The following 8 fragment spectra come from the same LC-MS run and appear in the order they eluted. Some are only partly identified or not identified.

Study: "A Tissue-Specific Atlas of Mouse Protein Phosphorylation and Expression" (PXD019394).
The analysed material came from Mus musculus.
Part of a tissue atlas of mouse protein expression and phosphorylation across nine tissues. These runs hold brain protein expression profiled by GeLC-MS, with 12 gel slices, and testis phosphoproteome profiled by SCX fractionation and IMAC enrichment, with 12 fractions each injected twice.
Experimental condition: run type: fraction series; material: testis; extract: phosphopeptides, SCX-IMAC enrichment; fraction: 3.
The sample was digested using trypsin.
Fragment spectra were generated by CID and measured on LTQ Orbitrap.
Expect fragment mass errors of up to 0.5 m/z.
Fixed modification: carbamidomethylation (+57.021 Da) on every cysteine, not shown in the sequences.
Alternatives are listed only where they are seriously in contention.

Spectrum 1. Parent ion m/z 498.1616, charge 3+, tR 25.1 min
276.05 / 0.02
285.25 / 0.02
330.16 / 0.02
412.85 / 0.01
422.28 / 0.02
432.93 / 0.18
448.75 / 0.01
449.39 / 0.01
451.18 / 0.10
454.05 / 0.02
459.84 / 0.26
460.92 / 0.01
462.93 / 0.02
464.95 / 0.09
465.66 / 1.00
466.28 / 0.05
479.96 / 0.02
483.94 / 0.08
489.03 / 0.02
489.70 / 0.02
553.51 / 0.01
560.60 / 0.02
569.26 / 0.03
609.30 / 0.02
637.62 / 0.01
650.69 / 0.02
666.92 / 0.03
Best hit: no reliable match

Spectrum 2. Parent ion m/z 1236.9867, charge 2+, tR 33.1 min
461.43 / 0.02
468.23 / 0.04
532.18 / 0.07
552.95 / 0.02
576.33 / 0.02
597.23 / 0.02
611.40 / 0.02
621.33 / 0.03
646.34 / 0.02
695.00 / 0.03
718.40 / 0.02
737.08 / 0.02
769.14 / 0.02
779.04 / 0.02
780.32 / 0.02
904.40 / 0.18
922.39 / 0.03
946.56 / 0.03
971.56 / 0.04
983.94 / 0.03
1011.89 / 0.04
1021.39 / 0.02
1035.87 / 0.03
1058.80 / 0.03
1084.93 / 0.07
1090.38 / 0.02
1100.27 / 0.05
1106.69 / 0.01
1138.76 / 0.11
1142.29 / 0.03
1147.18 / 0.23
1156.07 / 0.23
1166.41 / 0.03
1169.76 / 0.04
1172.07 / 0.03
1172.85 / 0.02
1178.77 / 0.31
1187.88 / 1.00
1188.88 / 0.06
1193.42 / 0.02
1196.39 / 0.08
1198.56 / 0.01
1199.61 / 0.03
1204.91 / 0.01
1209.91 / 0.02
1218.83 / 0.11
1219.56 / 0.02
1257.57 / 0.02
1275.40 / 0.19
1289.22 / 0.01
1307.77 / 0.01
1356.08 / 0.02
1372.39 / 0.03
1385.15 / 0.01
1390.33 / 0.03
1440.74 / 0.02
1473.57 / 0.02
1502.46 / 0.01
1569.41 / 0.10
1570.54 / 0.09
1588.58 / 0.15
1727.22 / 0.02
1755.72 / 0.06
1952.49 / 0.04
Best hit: (+42.01)-M(+15.99)DNLGES(+79.97)PTDKGGEPGESEETR (90%); or (+42.01)-M(+15.99)DNLGESPT(+79.97)DKGGEPGESEETR (10%)
The site of the modification is ambiguous.
Modified residues: acetylation on the N-terminus, oxidation on M1 and phosphorylation on S7 | Precursor error: -1.9 ppm | Bonds covered: 11 of 21 | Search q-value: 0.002
Annotated peaks (best match):
ion	m/z
b4	532.18
y5	621.33
y8	904.40
y18-H3PO4^2+	922.39
y18^2+	971.56
y20-H3PO4^2+	1035.87
y20^2+	1084.93
y10	1090.38
b10-H3PO4	1100.27
y21^2+	1142.29
y11	1147.18
p-H3PO4^2+	1187.88
y12	1275.40
y13-H2O	1372.39
y13	1390.33
b14	1569.41
b14 M+1	1570.54
y15	1588.58
y16	1755.72

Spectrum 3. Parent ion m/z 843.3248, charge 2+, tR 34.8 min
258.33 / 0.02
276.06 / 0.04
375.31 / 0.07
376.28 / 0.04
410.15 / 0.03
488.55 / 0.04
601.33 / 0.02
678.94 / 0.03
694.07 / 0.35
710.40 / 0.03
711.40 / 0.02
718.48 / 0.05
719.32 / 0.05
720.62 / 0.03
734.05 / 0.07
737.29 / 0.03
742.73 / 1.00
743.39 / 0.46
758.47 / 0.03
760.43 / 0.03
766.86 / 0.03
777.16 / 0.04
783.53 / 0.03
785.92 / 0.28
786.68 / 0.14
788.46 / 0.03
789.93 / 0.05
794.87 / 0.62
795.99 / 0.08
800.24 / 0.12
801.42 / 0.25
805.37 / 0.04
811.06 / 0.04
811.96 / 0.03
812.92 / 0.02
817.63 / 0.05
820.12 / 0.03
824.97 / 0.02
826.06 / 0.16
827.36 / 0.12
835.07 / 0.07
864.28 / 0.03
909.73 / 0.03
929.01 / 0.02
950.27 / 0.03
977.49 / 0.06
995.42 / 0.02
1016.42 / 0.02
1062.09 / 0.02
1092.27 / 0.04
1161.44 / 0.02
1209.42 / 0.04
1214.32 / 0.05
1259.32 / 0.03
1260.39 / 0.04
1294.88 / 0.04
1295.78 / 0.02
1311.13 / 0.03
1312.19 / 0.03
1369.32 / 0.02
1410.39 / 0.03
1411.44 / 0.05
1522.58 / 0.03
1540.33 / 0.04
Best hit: DSPQS(+79.97)DEEDDIVEK (75%); or DS(+79.97)PQSDEEDDIVEK (20%)
The site of the modification is ambiguous.
Annotated peaks (best match):
ion	m/z
y2-H2O	258.33
y2	276.06
y3	375.31
b4-H2O	410.15
y4	488.55
y11^2+	694.07
b6	710.40
y6	718.48
y12^2+	742.73
y13^2+	785.92
b8-H2O	950.27
b12	1410.39
b13-NH3	1522.58

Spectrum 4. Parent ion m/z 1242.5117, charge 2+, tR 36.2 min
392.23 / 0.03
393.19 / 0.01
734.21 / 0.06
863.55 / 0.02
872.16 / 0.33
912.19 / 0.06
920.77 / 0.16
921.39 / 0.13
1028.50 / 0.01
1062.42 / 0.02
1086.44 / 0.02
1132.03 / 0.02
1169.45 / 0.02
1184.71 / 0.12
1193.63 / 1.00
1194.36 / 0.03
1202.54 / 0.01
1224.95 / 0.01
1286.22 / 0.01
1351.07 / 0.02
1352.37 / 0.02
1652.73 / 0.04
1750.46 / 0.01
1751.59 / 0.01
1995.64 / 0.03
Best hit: (+42.01)-AAEGASDPAGLSEGS(+79.97)GRDGAVDGCR (55%); or (+42.01)-AAEGASDPAGLS(+79.97)EGSGRDGAVDGCR (35%)
The site of the modification is ambiguous.
Annotated peaks (best match):
ion	m/z
y3	392.23
y3 M+1	393.19
y7	734.21
y17-H2O^2+	863.55
y17^2+ or y18-H3PO4^2+	872.16
y18^2+	920.77
y10	1062.42
p-H3PO4^2+	1193.63
b18-H3PO4	1652.73
b18	1750.46
b18 M+1	1751.59

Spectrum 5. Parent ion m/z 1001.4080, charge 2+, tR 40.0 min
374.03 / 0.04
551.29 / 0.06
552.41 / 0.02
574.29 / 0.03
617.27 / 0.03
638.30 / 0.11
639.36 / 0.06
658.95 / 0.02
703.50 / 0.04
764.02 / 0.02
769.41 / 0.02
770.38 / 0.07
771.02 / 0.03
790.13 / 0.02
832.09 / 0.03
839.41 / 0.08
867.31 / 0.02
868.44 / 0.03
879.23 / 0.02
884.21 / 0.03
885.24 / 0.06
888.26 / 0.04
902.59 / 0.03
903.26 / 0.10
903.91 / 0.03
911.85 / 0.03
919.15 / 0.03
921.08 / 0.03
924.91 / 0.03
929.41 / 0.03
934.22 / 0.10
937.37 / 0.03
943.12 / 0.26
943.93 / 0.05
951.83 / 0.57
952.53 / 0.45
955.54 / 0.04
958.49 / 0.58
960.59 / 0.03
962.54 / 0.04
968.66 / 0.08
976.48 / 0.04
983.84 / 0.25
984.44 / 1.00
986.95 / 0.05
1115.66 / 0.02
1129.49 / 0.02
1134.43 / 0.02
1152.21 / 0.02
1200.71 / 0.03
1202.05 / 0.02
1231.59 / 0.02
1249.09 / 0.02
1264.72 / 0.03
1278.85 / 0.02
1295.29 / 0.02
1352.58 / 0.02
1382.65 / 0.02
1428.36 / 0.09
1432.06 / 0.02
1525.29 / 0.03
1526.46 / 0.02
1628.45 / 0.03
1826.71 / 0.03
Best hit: IIYDS(+79.97)DS(+79.97)ESEETVQVK (40%); or IIY(+79.97)DS(+79.97)DSESEETVQVK (20%); or IIYDSDS(+79.97)ES(+79.97)EETVQVK (10%); or IIYDS(+79.97)DSES(+79.97)EETVQVK (10%)
The site of the modification is ambiguous.
Annotated peaks (best match):
ion	m/z
y3	374.03
y6	703.50
b6-H2O	769.41
y14-H3PO4^2+	839.41
y14^2+	888.26
p-H3PO4^2+	952.53
b9-H2O	1152.21
b11	1428.36
b13	1628.45

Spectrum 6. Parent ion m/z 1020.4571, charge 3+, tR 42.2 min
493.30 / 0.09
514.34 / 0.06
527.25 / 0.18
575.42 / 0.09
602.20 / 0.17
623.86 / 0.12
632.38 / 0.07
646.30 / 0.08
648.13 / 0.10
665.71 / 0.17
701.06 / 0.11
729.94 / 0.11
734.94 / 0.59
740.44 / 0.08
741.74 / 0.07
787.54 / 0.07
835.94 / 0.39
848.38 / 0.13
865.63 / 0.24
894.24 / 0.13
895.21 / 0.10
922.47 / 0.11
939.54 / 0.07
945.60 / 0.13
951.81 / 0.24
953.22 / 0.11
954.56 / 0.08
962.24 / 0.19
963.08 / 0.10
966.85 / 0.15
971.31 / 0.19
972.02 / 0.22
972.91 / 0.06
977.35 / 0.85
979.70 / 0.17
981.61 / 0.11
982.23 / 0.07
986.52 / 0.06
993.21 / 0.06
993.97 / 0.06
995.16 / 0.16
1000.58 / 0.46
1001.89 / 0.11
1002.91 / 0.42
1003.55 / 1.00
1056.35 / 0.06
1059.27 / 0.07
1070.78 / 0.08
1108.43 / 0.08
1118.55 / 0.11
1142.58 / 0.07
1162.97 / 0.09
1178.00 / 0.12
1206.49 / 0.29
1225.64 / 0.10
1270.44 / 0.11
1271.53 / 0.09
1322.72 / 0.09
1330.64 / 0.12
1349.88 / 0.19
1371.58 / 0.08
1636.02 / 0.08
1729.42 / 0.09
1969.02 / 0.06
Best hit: (+42.01)-M(+15.99)QNSEGGADSPASVALRPAAQPMPAS(+79.97)PQR (90%)
Modified residues: acetylation on the N-terminus, oxidation on M1 and phosphorylation on S26 | Precursor error: -4.7 ppm | Bonds covered: 8 of 28 | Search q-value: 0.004
Annotated peaks:
ion	m/z
b12^2+	602.20
b5	648.13
y12^2+	665.71
y6	734.94
y15^2+	835.94
y7-H2O	848.38
b17^2+	865.63
y20^2+	1056.35
b23^2+	1162.97
y23^2+	1178.00
y24^2+	1206.49
y27-H3PO4^2+	1322.72
y12 or b26^2+	1330.64
b20	1969.02

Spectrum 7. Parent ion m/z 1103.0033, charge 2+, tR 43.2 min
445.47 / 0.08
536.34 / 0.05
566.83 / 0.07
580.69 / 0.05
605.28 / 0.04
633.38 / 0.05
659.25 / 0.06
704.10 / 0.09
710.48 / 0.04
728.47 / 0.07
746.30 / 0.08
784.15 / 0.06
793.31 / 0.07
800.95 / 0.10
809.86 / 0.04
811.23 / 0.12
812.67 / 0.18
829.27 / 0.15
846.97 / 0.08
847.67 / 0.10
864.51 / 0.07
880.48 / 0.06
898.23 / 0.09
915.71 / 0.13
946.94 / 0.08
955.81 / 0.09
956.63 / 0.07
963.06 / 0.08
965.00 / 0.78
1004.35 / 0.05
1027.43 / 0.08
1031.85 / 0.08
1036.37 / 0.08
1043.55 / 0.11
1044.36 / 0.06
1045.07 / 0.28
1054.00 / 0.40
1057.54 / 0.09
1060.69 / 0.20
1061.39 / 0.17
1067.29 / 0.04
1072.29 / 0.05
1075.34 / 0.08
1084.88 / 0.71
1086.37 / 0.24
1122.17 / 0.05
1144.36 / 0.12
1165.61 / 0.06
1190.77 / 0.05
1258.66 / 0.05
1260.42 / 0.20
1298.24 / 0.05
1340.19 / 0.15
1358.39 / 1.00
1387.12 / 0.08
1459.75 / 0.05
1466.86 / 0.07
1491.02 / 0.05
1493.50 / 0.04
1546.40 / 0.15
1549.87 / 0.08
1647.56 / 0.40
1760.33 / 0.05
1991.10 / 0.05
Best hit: YLPAITSTPTVNENDSS(+79.97)TSK (30%); or YLPAITSTPTVNENDS(+79.97)STSK (30%); or YLPAITSTPTVNENDSSTS(+79.97)K (25%); or YLPAITSTPTVNENDSST(+79.97)SK (10%)
The site of the modification is ambiguous.
Annotated peaks (best match):
ion	m/z
y10^2+	580.69
b6	659.25
y6	704.10
b7-H2O	728.47
b7	746.30
b8-H2O	829.27
y8	946.94
y18-H2O^2+	955.81
y9-H3PO4	963.06
y18^2+	965.00
b10-H2O	1027.43
p-H3PO4^2+	1054.00
y9	1061.39
b11	1144.36
b12	1258.66
y12-H3PO4	1260.42
y12	1358.39
y14	1546.40
y15	1647.56

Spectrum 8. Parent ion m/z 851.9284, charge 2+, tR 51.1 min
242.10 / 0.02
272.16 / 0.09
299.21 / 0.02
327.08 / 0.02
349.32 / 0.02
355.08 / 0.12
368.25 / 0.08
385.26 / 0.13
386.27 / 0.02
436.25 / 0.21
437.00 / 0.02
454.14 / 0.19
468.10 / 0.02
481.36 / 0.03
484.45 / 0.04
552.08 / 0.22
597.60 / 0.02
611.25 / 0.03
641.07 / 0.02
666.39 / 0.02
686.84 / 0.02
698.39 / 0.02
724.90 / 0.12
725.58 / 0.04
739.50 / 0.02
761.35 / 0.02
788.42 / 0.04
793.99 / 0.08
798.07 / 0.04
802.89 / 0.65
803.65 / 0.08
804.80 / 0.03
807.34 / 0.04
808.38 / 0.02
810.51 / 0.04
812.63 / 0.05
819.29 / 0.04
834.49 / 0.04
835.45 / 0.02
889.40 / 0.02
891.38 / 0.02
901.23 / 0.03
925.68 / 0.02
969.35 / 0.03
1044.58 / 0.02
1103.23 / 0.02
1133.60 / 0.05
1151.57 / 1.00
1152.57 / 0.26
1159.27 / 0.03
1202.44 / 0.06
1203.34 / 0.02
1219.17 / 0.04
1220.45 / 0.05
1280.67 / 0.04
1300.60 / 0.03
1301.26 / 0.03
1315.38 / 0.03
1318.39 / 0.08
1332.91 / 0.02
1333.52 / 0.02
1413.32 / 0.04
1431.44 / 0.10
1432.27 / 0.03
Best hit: SS(+79.97)PAEPELNTIVIPR (95%); or S(+79.97)SPAEPELNTIVIPR (5%)
The site of the modification is ambiguous.
Modified residues: phosphorylation on S2 | Precursor error: +4.9 ppm | Bonds covered: 7 of 14
Annotated peaks (best match):
ion	m/z
y2	272.16
y3-NH3	368.25
y3	385.26
y3 M+1	386.27
b5-H3PO4	454.14
y4	484.45
b5	552.08
y6	698.39
y13^2+	724.90
p-H3PO4^2+	802.89
y10-H2O	1133.60
y10	1151.57
y10 M+1	1152.57
b11-NH3	1202.44
b11-NH3 M+1	1203.34
b12-H3PO4	1220.45
y11	1280.67
b12-H2O	1300.60
b12	1318.39
b13-H3PO4	1333.52
b13	1431.44
b13 M+1	1432.27